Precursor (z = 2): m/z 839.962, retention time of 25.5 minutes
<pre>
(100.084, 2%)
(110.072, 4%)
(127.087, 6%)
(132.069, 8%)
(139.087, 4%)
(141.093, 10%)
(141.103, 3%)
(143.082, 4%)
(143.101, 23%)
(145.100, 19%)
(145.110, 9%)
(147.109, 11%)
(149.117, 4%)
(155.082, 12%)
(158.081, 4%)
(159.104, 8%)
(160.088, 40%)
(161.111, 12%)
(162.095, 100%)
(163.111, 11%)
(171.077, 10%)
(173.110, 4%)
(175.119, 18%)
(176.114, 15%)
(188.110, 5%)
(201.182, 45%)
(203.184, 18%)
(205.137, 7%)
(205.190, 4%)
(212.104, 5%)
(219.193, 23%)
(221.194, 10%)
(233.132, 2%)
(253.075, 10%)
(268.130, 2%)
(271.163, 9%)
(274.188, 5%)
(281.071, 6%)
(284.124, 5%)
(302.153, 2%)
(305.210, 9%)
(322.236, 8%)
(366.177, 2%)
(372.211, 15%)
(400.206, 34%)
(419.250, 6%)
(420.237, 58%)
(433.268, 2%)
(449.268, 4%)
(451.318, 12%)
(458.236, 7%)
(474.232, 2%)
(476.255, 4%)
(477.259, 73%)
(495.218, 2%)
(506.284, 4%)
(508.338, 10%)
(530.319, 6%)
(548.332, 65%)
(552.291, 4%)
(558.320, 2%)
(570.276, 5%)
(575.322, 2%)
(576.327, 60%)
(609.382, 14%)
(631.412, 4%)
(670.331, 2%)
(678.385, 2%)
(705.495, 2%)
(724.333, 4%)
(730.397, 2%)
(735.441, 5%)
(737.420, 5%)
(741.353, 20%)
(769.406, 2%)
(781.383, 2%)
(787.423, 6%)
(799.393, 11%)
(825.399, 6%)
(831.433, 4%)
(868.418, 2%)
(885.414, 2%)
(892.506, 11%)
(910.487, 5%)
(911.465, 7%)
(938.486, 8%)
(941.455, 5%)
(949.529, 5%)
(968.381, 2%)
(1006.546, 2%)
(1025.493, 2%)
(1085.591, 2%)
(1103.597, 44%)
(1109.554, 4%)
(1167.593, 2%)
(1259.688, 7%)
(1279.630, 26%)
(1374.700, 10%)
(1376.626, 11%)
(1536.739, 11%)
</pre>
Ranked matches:
  [iTRAQ8plex]-DGVPGGPGETGK[iTRAQ8plex]	99%
Formula: C58[13C]14H119N19[15N]2O24
Theoretical neutral mass: 1677.9147 Da
Intensity explained: 35%
Bond coverage: 9 of 11
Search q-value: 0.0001
Protein: Collagen alpha-3(VI) chain (COL6A3, P12111)
Protein positions: 2185-2196
Taxon: Homo sapiens
Neutral mass: 1677.909 Da
Ion assignments: 451.318: y1, 508.338: y2, 609.382: y3, 892.506: y6, 949.529: y7, 1006.546: y8, 1103.597: y9, 1259.688: y11, 420.237: b1, 477.259: b2, 576.327: b3, 730.397: b5, 787.423: b6, 1085.591: y9-H2O, 558.320: b3-H2O, 769.406: b6-H2O, 449.268: a2, 548.332: a3, 212.104: PGG internal, 284.124: PGE internal, 366.177: PGGPG internal, 495.218: PGGPGE internal, 305.210: cleaved tag

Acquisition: The material is from Homo sapiens. Tissue ground in liquid nitrogen, extracted in SDS/DTT/Tris buffer at 95 °C with sonication, tryptic digestion, iTRAQ labelling, LC-MS/MS on a Q Exactive. Digestion: trypsin. The peptides were measured on Q Exactive.